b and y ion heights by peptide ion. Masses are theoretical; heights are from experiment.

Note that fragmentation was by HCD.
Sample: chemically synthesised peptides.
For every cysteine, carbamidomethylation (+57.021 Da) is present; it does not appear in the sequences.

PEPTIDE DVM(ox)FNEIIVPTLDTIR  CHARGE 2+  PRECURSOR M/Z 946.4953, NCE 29
175.119   40 <y1> | 215.103   60 <b2> | 288.203   10 <y2> | 362.138   330 <b3> | 389.251   90 <y3> | 509.206   50 <b4> | 617.362   10 <y5> | 623.249   50 <b5>
752.292   220 <b6> | 815.462   999 <y7> | 865.376   100 <b7> | 914.531   490 <y8> | 978.460   40 <b8> | 1027.615   649 <y9> | 1140.699   290 <y10> | 1269.741   120 <y11>
1383.784   110 <y12> | 1530.853   80 <y13>

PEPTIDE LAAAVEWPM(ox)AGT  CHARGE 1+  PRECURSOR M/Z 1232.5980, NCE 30
185.128   10 <b2> | 256.166   60 <b3> | 327.203   90 <b4> | 395.159   50 <y4> | 426.271   80 <b5> | 492.212   999 <y5> | 555.314   130 <b6> | 678.292   220 <y6>
741.393   120 <b7> | 838.446   50 <b8> | 985.481   10 <b9>

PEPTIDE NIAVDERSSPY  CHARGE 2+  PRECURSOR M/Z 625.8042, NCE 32
182.081   170 <y1> | 228.134   899 <b2> | 279.134   819 <y2> | 299.171   519 <b3> | 366.166   40 <y3> | 398.240   20 <b4> | 609.299   110 <y5> | 738.342   500 <y6>
798.410   30 <b7> | 853.369   999 <y7> | 885.442   20 <b8> | 952.437   490 <y8> | 972.474   250 <b9> | 1023.474   699 <y9>

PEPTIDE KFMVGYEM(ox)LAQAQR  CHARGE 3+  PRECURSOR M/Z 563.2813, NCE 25
175.119   100 <y1> | 251.640   40 <y4^2> | 276.171   30 <b2> | 287.159   80 <y5^2> | 303.178   90 <y2> | 343.701   30 <y6^2> | 374.215   330 <y3> | 407.211   80 <b3>
417.219   130 <y7^2> | 428.207   40 <b7^2> | 481.740   60 <y8^2> | 501.725   360 <b8^2> | 502.273   999 <y4> | 506.280   200 <b4> | 558.267   130 <b9^2> | 573.310   809 <y5>
591.782   40 <y10^2> | 593.785   50 <b10^2> | 641.316   40 <y11^2> | 686.394   340 <y6> | 693.333   20 <b12^2> | 706.837   20 <y12^2> | 726.364   170 <b6> | 780.371   20 <y13^2>
833.430   120 <y7> | 855.407   200 <b7> | 1002.442   320 <b8> | 1115.526   100 <b9> | 1186.563   50 <b10>

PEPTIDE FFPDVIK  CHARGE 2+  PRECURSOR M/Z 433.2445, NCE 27
147.113   30 <y1> | 260.197   60 <y2> | 286.176   130 <y5^2> | 295.144   100 <b2> | 359.265   70 <y3> | 359.710   20 <y6^2> | 474.292   30 <y4> | 571.345   999 <y5>
718.413   70 <y6>

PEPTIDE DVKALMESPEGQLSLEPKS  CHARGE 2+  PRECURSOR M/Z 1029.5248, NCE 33
215.103   60 <b2> | 234.145   170 <y2> | 331.198   999 <y3> | 343.198   150 <b3> | 414.235   799 <b4> | 460.240   90 <y4> | 527.319   370 <b5> | 573.324   190 <y5>
643.308   20 <b12^2> | 658.359   140 <b6> | 660.356   300 <y6> | 773.440   110 <y7> | 787.402   110 <b7> | 874.434   120 <b8> | 901.499   30 <y8> | 922.477   100 <y17^2>
958.520   120 <y9> | 971.487   10 <b9> | 972.011   30 <y18^2> | 1087.563   40 <y10> | 1100.529   30 <b10> | 1157.551   10 <b11> | 1184.616   370 <y11> | 1271.648   250 <y12>
1285.609   40 <b12> | 1398.693   20 <b13> | 1400.690   120 <y13> | 1531.731   40 <y14>

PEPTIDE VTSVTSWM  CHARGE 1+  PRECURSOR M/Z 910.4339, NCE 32
201.123   818 <b2> | 288.155   999 <b3> | 336.138   848 <y2> | 488.271   303 <b5> | 761.383   121 <b7>

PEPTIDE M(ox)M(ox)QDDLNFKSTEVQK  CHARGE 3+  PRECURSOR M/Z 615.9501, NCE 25
147.113   143 <y1> | 295.078   285 <b2> | 597.330   571 <y10^2> | 653.191   285 <b5> | 654.843   285 <y11^2> | 691.362   428 <y6> | 712.357   999 <y12^2> | 776.386   999 <y13^2>
849.904   143 <y14^2>

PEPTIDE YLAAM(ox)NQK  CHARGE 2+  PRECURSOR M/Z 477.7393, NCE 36
147.113   611 <y1> | 275.171   139 <y2> | 277.155   194 <b2> | 348.192   55 <b3> | 389.214   222 <y3> | 536.250   194 <y4> | 607.287   278 <y5> | 678.324   999 <y6>
791.408   55 <y7>